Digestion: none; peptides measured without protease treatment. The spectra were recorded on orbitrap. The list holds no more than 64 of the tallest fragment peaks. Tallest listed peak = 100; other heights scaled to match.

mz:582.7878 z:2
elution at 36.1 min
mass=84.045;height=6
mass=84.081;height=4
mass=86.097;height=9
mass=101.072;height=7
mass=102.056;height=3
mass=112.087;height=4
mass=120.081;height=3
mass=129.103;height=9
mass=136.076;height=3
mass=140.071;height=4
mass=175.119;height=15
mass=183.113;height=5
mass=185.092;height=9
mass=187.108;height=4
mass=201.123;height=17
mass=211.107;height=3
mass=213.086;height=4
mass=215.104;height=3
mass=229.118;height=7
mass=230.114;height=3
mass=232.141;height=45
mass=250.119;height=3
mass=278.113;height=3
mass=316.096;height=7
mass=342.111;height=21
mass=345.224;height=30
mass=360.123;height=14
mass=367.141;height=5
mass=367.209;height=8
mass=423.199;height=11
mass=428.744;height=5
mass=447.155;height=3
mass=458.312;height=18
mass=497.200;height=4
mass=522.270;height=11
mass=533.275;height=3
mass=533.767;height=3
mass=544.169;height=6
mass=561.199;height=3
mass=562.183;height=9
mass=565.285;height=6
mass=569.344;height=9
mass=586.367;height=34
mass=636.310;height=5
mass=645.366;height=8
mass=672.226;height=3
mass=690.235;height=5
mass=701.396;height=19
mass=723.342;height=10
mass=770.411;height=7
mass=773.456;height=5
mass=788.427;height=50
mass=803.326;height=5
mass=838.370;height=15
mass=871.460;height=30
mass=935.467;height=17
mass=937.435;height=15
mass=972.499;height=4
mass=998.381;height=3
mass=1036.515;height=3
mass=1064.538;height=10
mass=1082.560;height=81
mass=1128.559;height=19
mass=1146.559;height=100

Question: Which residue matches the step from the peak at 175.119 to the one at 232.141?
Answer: The observed gap, 57.022, agrees with the residue mass of glycine (G), 57.021.

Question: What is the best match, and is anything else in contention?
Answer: QTM[Oxidation]SDQIIGR - almost certain

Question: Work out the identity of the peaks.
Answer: 84.045 (immonium Q-NH3), 86.097 (immonium L/I), 101.072 (a_1), 112.087 (immonium R-NH3), 175.119 (y_1), 213.086 (b_2-NH3), 230.114 (b_2), 232.141 (y_2), 345.224 (y_3), 360.123 (b_3-NH3), 447.155 (b_4-NH3), 458.312 (y_4), 561.199 (b_5-H2O), 562.183 (b_5-NH3), 569.344 (y_5-NH3), 586.367 (y_5), 690.235 (b_6-NH3), 701.396 (y_6), 770.411 (y_7-H2O), 788.427 (y_7), 803.326 (b_7-NH3), 871.460 (y_8-CH4SO), 935.467 (y_8), 1036.515 (y_9)